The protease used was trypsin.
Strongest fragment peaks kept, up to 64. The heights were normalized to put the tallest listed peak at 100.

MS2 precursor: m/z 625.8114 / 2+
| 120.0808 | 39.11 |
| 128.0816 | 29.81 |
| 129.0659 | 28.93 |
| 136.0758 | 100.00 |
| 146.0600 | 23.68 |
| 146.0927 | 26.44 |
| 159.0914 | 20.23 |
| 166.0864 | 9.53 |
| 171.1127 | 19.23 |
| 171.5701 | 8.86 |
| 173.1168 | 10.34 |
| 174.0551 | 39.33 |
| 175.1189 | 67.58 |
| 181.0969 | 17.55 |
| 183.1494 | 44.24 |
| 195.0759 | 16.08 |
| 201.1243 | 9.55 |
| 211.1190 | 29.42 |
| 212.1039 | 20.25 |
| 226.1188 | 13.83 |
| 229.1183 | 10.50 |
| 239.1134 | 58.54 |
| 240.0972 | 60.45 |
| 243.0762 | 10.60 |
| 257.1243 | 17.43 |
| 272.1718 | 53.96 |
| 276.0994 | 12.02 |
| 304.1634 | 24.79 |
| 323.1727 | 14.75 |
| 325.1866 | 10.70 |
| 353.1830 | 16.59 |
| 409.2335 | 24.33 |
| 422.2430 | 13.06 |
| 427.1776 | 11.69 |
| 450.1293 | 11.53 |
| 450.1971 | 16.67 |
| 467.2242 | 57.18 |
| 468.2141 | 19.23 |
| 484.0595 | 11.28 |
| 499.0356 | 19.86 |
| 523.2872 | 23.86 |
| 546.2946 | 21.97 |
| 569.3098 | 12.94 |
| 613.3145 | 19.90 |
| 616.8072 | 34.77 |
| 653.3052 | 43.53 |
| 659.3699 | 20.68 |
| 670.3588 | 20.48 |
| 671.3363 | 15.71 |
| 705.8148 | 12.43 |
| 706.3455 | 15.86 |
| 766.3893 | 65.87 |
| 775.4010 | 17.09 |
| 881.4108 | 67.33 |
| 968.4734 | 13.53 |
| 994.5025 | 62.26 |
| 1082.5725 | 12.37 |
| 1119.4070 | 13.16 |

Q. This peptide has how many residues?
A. 9 residues.

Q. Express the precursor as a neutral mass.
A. It is 1249.608 Da, since (m/z − 1.00728) × 2 gives that value.

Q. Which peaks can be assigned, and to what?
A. 136.0758 = immonium Y | 159.0914 = immonium W | 175.1189 = y1 | 201.1243 = ID-28 internal | 229.1183 = ID internal | 239.1134 = b2-18 | 240.0972 = b2-17 | 257.1243 = b2 | 304.1634 = y2 | 353.1830 = b3-17 | 450.1971 = y3-17 | 467.2242 = y3 | 468.2141 = b4-17 | 616.8072 = p-18^2+ | 653.3052 = y4 | 766.3893 = y5 | 881.4108 = y6 | 994.5025 = y7

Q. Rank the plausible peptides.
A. QQIDLWYER
Certainty: very strong